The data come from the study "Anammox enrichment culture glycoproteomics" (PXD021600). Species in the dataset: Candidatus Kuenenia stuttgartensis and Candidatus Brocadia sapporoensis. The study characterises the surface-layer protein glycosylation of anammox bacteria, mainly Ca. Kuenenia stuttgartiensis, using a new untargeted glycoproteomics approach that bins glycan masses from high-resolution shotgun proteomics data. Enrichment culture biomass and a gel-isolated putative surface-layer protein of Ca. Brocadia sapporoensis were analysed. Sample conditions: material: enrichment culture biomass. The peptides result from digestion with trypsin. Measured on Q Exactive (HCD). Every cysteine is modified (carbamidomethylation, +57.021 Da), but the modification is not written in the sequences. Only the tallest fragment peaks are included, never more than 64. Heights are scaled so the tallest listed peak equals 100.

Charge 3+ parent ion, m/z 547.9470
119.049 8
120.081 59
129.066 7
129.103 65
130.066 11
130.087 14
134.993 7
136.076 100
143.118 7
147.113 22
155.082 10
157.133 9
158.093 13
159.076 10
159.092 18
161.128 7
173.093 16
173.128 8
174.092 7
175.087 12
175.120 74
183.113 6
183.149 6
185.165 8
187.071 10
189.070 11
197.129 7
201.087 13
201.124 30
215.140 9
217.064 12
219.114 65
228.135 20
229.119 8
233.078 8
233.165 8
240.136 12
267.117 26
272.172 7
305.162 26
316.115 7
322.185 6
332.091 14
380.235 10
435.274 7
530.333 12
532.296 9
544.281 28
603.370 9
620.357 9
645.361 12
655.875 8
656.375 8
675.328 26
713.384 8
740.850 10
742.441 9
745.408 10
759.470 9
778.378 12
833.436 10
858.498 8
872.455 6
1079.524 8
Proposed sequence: (+27.99)-GMDAELTHPAIFRR, about even
Neutral mass: 1640.819 Da
Peak labels:
- 120.081: immonium F
- 158.093: y1-NH3
- 175.120: y1
- 189.070: a2
- 217.064: b2
- 316.115: internal DAE
- 332.091: b3
- 380.235: y6²⁺
- 620.357: y10²⁺
- 655.875: y11²⁺
- 656.375: y11²⁺ iso1
- 713.384: y12²⁺
- 742.441: y6-NH3
- 759.470: y6